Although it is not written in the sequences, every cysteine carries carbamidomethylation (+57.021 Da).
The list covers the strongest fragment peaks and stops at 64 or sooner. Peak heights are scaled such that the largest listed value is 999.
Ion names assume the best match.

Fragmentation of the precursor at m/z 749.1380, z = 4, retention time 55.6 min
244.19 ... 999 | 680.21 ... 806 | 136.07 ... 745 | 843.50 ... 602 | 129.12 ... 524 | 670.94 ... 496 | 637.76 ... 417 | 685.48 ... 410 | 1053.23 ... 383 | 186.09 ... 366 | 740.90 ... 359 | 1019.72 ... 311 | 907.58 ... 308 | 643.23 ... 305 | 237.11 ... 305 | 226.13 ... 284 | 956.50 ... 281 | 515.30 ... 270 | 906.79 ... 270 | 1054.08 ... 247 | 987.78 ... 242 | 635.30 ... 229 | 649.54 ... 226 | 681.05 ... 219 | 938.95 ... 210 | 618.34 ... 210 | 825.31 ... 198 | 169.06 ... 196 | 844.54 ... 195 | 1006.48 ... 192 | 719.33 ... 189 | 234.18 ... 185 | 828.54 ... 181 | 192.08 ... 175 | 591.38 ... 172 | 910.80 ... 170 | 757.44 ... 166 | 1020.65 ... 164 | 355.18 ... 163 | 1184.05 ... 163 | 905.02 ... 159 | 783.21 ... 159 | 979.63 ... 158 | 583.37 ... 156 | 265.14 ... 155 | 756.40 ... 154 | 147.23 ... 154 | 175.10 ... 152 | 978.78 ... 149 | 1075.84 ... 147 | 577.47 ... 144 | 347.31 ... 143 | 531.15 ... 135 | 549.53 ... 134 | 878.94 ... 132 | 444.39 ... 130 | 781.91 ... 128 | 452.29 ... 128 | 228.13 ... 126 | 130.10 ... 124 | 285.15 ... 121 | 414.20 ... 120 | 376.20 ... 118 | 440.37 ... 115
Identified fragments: y1-H2O 129.12, imm. Y 136.07, y1 147.23, a2 237.11, y2 244.19, b2 265.14, y3-H2O 355.18, b3-H2O 376.20, y4 444.39, y5 515.30, y16³⁺ 531.15, b9²⁺ 577.47, y12²⁺ 591.38, b16³⁺ 637.76, b17³⁺ 680.21, y7 685.48, y8 756.40, y9 843.50, y9+i 844.54, y25³⁺ 910.80, y10 956.50, b8 1006.48, b17²⁺ 1019.72
Call: YTELRPFVM[Oxidation]HINHTGPQLSAGLAAEPK [99%]
Elemental formula: C134H209N37O39S | Calculated monoisotopic mass: 2992.5229 Da | Error: -0.0 ppm | Explained intensity: 48% | Backbone bonds with an ion: 14 of 26 | Protein match: Phosphoglycerate mutase family protein (MSMEG_4193, A0QZY4) | Organism: Mycolicibacterium smegmatis | Observed mass: 2992.523 Da | Residues the ladder does not order: Y1-T2, E3-V8, H10-I11, N12-G15, G21-L22, A24-E25

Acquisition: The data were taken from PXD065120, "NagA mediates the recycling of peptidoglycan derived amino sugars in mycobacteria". The sample material stems from Mycolicibacterium smegmatis. The sample: material: whole cells; medium: Middlebrook 7H9; time: mid-exponential phase (OD600 0.8); genotype: nagA deletion mutant. Digestion was done with trypsin. The experiment used Orbitrap Fusion as its mass spectrometer. Fragment masses are of low resolution, good to about 0.5 m/z.